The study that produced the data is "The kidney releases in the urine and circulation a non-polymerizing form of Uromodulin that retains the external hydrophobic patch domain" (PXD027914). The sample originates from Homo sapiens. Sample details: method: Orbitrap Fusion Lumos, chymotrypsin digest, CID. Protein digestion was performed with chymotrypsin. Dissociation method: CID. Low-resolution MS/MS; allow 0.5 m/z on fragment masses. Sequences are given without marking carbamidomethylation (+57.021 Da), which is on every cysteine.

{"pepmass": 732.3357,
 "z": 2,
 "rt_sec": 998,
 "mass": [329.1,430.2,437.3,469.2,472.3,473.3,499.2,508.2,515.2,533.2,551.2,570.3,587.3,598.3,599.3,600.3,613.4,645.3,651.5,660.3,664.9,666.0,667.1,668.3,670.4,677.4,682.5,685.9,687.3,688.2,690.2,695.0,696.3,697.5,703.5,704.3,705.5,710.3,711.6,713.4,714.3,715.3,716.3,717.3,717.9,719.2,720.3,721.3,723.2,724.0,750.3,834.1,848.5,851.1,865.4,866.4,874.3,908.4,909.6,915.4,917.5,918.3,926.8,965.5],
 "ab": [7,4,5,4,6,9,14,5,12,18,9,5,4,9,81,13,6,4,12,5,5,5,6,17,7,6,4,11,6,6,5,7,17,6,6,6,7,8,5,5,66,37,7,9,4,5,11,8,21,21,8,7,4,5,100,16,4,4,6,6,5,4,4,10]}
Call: RVQDNHDPPNQSG 0.99
PTMs: none
Share of listed intensity explained: 54%
Cleavages seen: 5 of 12
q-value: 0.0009
Neutral mass: 1462.657 Da
Peptide ends: one end was not made by the enzyme
Stretches of unproven order: R1-D4, P8-Q11, S12-G13
Fragment assignments: b(4) 499.2; y(6) 599.3; y(6) isotope 600.3; b(5) 613.4; b(11)++ 651.5; y(7)-H2O 696.3; y(7) 714.3; y(7) isotope 715.3; precursor-H2O++ 723.2; b(6) 750.3; b(7)-NH3 848.5; b(7) 865.4; b(7) isotope 866.4; y(9) 965.5